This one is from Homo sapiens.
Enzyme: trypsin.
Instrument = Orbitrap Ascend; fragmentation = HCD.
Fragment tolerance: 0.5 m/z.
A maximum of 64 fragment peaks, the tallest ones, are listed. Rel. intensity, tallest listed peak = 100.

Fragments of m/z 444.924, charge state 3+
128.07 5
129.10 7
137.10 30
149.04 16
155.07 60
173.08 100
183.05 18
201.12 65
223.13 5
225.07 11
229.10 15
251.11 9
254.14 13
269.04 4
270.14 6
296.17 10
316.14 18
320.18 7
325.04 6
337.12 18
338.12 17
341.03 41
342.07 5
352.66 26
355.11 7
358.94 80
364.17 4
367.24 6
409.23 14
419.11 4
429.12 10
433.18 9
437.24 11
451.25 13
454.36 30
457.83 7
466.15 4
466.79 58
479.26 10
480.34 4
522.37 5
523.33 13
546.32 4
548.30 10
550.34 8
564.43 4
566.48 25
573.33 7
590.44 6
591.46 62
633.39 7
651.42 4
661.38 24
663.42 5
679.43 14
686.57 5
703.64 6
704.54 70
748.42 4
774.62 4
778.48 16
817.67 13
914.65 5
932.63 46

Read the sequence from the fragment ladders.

Converting the precursor at m/z 444.924 (3+) to neutral mass gives 1331.750 Da.

y series read C-terminus first; origin at water plus a proton (19.018):
y? 155.07: +136.05 = residues left unassigned
y? 254.14: +99.07 = V
y? 367.24: +113.10 = L/I
y? 454.36: +87.12 = S
y? 591.46: +137.10 = H
y? 704.54: +113.08 = L/I
y? 817.67: +113.13 = L/I
y? 932.63: +114.96 = D
From the final y ion to the full peptide (MH+): 400.13 = residues left unassigned

Reading, N- to C-terminus: [400.13]DLLHSLV[136.05] (unresolved stretches are given as masses). Each L may be isoleucine.

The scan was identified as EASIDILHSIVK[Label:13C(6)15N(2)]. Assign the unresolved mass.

EASI accounts for the 400.13 gap (calc. 400.196).
K[Label:13C(6)15N(2)] accounts for the 136.05 gap (calc. 136.109).
Total: 1331.754 Da calculated, 1331.750 Da from the precursor.

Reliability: confident, 99%
Peak identities: y1 at 155.07, y2 at 254.14, y3 at 367.24, y4 at 454.36, y5 at 591.46, y5++ at 296.17, y6 at 704.54, y6++ at 352.66, y7 at 817.67, y7++ at 409.23, y8 at 932.63, y8++ at 466.79, y9++ at 523.33, b2 at 201.12, y1-H2O at 137.10, y4-NH3 at 437.24, y5-H2O at 573.33, y8-H2O++ at 457.83, b2-H2O at 183.05, b3-H2O at 270.14, a2 at 173.08